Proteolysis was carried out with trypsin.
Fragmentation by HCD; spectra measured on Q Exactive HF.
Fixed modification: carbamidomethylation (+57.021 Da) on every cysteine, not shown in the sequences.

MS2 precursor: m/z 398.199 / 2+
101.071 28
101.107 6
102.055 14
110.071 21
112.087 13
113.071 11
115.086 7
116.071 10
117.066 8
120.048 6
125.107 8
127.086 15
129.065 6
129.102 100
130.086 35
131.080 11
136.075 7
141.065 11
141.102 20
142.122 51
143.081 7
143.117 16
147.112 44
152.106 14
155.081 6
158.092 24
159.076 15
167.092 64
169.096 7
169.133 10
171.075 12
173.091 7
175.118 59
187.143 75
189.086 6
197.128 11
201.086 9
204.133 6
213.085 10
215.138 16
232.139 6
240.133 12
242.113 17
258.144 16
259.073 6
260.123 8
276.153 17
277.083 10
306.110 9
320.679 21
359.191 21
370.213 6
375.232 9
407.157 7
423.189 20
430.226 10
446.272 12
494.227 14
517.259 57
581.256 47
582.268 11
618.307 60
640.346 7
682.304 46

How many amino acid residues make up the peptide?
It contains 7 residues.

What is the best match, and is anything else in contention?
1. ITSAM(ox)EK, probability 99%

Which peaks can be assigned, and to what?
immonium K at 101.107 | immonium E at 102.055 | y1-H2O at 129.102 | y1-NH3 at 130.086 | y1 at 147.112 | a2 at 187.143 | b2-H2O at 197.128 | b2 at 215.138 | internal-TSA-H2O at 242.113 | y2-H2O at 258.144 | internal-TSA at 260.123 | y2 at 276.153 | internal-SAM(ox) at 306.110 | y3-CH4SO at 359.191 | internal-TSAM(ox) at 407.157 | y3 at 423.189 | y4-CH4SO at 430.226 | y4 at 494.227 | y5-CH4SO at 517.259 | y5 at 581.256 | y6-CH4SO at 618.307 | y6 at 682.304

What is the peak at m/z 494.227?
The peak at m/z 494.227 is the ion y4, which here means the last 4 residues (AMEK), charge 1+.

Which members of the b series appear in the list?
b2.

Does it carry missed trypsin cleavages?
Zero missed sites.

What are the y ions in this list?
y1, y2, y3, y4, y5 and y6.